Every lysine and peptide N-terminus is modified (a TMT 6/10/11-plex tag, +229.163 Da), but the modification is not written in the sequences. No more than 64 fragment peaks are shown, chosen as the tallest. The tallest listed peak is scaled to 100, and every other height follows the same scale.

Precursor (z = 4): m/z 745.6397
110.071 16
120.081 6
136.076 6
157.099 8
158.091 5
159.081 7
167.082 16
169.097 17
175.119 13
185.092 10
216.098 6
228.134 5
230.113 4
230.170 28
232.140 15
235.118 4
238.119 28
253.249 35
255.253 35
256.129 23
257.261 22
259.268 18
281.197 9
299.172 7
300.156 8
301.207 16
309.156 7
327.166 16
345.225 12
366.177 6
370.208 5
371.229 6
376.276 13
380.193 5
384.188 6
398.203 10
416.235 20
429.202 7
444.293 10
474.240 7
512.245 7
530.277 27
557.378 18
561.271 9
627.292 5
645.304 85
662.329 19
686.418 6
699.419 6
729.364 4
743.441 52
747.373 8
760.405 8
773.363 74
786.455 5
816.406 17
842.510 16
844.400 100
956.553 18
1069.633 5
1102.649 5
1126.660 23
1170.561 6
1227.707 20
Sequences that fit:
* ADNDQAPSAAAPASQQTGLNVGELVIGR [confident]
Mods: only the fixed ones | Chemical formula: C122[13C]4H208N37[15N]O45 | Monoisotopic mass: 2978.5260 Da | Precursor error: +1.2 ppm | Share of listed intensity explained: 73% | Bonds covered: 19 of 27 | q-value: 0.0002 | Precursor neutral mass: 2978.530 Da
Identified fragments: y1 (175.12) | y2 (232.14) | y3 (345.23) | y4 (444.29) | y5 (557.38) | y6 (686.42) | y7 (743.44) | y8 (842.51) | y9 (956.55) | y10 (1069.63) | y11 (1126.66) | y12 (1227.71) | b1 (301.21) | b2 (416.24) | b3 (530.28) | b4 (645.30) | b5 (773.36) | b6 (844.40) | b10 (1170.56) | y1-NH3 (158.09) | b4-H2O (627.29) | a6 (816.41) | int. VG (157.10) | int. PS-H2O (167.08) | int. AP (169.10) | int. PS (185.09) | int. SQ (216.10) | int. LN (228.13) | int. QT (230.11) | int. APS-H2O (238.12) | int. APS (256.13) | int. GEL (300.16) | int. APSA (327.17) | int. QAPS (384.19) | int. PSAAA (398.20) | int. PASQQ (512.25) | cleaved tag (230.17)

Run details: Sample organism: Lathyrus oleraceus subsp. oleraceus. Experimental condition: material: seed protein isolate. Protease: trypsin. The spectra were recorded on Q Exactive.